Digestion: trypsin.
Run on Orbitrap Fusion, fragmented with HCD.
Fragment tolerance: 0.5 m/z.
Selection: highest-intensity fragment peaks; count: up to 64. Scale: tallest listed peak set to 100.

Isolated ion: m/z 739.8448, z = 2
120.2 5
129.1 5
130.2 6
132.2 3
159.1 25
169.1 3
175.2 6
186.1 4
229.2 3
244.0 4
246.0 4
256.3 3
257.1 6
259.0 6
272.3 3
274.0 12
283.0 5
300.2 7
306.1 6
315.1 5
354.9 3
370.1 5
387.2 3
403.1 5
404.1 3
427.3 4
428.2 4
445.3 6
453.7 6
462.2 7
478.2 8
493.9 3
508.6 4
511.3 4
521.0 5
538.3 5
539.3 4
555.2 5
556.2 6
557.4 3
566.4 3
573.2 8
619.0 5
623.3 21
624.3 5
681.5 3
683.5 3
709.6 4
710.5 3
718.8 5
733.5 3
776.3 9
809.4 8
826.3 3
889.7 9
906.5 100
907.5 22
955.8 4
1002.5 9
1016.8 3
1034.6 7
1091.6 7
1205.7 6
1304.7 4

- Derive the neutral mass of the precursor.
  Applying (m/z − 1.00728) × 2 yields 1477.675 Da.

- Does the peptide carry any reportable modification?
  No, none.

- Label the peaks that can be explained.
  175.2 y1; 274.0 b2 or y2; 370.1 b3-H2O; 427.3 b4-H2O; 428.2 b4-NH3; 445.3 b4; 556.2 b5-NH3; 566.4 y4; 573.2 b5; 623.3 y5; 624.3 y5+i; 809.4 y6; 906.5 y7; 907.5 y7+i; 1034.6 y8; 1091.6 y9; 1304.7 b11

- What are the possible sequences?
  WSNGQPWGYEVR (confidence 99%)

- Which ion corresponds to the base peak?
  Peak m/z 906.5 -> y7: the last 7 residues (PWGYEVR), charge 1+.

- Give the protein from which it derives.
  Lytic murein transglycosylase (BK022_13085, A0A1S1P5H7), residues 228 to 239 (shared; other genes: 1).

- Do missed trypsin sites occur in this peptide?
  No missed sites.